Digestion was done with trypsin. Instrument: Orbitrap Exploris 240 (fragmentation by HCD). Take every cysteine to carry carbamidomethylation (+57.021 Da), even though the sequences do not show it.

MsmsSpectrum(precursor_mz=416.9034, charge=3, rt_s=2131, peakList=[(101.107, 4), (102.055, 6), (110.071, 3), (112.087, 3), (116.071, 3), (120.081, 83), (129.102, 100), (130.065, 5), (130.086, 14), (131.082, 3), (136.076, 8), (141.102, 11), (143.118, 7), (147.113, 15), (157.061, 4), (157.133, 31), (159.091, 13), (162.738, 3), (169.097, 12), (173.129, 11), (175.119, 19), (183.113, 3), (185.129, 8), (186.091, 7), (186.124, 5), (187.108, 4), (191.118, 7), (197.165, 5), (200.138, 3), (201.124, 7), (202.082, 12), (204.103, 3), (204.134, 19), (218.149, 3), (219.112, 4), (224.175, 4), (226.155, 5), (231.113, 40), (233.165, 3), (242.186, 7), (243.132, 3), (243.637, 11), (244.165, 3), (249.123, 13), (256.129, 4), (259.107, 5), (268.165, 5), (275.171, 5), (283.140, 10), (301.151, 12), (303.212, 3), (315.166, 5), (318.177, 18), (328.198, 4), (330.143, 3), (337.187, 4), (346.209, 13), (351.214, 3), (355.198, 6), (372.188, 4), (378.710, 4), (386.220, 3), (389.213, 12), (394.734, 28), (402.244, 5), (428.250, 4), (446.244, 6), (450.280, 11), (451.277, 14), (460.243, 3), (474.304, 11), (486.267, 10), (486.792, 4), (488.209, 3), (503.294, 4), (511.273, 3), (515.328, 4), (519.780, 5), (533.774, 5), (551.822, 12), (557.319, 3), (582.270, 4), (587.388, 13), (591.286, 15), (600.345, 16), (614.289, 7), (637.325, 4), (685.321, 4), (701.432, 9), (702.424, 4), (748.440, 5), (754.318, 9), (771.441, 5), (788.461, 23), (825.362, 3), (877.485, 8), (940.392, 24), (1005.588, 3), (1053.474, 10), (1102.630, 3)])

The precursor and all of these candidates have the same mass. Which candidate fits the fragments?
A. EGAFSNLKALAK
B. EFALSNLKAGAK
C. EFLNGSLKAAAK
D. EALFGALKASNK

Answer: B

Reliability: firm
What each peak is:
* 101.107 = K immonium
* 102.055 = a1
* 120.081 = F immonium
* 129.102 = y1-H2O
* 130.086 = y1-NH3
* 147.113 = y1
* 200.138 = y2-H2O
* 201.124 = y2-NH3
* 218.149 = y2
* 249.123 = a2
* 259.107 = b2-H2O
* 275.171 = y3
* 315.166 = internal LSN
* 328.198 = y4-H2O
* 330.143 = b3-H2O
* 346.209 = y4
* 351.214 = y7^2
* 386.220 = y8-NH3^2
* 394.734 = y8^2
* 428.250 = internal LSNL
* 451.277 = y9^2
* 474.304 = y5
* 486.792 = y10^2
* 551.822 = y11-NH3^2
* 587.388 = y6
* 701.432 = y7
* 771.441 = y8-NH3
* 788.461 = y8
* 1102.630 = y11-NH3